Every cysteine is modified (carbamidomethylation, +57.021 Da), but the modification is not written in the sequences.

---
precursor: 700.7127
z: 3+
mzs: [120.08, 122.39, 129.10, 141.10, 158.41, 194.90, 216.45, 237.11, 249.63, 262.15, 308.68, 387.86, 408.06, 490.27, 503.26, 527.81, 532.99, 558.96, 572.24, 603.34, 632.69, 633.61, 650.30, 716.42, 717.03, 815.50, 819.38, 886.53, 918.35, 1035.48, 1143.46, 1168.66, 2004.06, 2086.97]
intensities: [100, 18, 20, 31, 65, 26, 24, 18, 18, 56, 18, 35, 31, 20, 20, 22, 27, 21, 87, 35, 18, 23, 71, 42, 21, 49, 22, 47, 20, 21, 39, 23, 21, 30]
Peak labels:
603.34 y6
815.50 y8
886.53 y9
527.81 y11++
1168.66 y13
819.38 b8
129.10 y1-H2O
120.08 imm(F)
Matches: {"HGGFYLGSIGGPAAVLAQGSIK": "good"}
Modified residues: none
Formula: C96H150N26O27
Monoisotopic mass: 2099.1164 Da
Error: -0.0 ppm
Explained intensity: 28%
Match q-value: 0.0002
From protein: Fumarate hydratase class I, aerobic (fumA, Q8X4P8)
Location: 477-498
Neutral mass: 2099.116 Da
Stretches of unproven order: H1-S8, P12-A13, V15-L16, A17-K22

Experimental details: The sample originates from Escherichia coli. Experimental condition: strain: chi1488 (minicell-producing); material: minicells (cell poles); extract: anti-GFP pull-down of MS2-GFP-bound RNA, on-bead tryptic digest. Digestion: trypsin. Note that the instrument was Q Exactive Plus. Note that fragments of known charge are reported as if singly charged.